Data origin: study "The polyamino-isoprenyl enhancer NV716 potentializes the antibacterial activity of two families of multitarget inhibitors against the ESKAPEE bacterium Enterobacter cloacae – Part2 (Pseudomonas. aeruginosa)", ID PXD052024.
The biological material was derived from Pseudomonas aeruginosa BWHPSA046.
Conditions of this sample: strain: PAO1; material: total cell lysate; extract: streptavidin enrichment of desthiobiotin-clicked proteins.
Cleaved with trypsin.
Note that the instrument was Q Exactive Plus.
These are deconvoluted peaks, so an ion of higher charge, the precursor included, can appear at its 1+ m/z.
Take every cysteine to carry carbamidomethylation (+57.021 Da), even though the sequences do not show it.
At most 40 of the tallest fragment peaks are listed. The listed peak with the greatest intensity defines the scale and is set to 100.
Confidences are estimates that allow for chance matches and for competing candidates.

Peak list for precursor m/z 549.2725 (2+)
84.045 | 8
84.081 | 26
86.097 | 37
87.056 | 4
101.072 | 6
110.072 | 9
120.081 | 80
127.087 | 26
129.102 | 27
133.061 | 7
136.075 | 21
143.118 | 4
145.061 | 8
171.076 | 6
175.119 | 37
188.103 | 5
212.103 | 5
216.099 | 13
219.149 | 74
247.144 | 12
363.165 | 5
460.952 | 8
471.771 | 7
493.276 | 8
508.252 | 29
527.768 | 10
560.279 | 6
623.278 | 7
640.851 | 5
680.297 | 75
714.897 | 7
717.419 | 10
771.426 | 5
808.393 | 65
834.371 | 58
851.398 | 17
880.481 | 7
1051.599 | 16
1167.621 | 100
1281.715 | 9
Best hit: unknown